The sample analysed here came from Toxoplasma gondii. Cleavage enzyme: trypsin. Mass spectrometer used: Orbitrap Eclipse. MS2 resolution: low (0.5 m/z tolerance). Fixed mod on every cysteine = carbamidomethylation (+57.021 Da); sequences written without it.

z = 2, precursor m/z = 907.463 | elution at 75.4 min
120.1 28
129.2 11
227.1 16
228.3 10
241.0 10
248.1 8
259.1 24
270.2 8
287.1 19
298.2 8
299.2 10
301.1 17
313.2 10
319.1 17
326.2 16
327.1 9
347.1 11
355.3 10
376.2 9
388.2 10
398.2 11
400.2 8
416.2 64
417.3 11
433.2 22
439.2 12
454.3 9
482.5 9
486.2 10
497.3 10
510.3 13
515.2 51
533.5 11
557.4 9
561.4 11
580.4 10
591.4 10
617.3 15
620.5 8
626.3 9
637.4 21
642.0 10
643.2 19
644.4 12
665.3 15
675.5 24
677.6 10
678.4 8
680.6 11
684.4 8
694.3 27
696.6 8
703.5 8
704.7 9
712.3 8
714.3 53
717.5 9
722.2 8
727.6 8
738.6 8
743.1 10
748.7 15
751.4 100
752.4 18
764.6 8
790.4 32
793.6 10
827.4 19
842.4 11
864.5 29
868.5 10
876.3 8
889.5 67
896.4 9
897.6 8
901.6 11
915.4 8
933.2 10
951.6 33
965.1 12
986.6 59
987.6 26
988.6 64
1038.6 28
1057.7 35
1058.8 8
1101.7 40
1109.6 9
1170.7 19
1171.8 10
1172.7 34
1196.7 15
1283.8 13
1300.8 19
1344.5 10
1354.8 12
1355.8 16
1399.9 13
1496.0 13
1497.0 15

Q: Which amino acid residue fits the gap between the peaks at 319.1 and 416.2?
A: The residue matching the gap of 97.1 is proline (P), residue mass 97.1.

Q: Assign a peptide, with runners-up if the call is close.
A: CSAPEVLAPGEGIILCK - good

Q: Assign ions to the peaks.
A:
- y1-H2O+, 129.2
- b2+, 248.1
- b3-H2O+, 301.1
- b3+, 319.1
- a4+, 388.2
- b4-H2O+, 398.2
- b4+, 416.2
- b4+ 13C, 417.3
- y4+, 533.5
- b6-H2O+, 626.3
- y6+, 703.5
- y8+, 889.5
- y9+, 986.6
- y9+ 13C, 987.6
- y10+, 1057.7
- y10+ 13C, 1058.8
- y11+, 1170.7
- y11+ 13C, 1171.8
- y14+, 1496.0
- y14+ 13C, 1497.0

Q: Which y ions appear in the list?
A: y4, y6, y8, y9, y10, y11 and y14.

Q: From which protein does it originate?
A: Micronemal protein 15 (MIC15, Q1PA41), residues 2463 to 2479.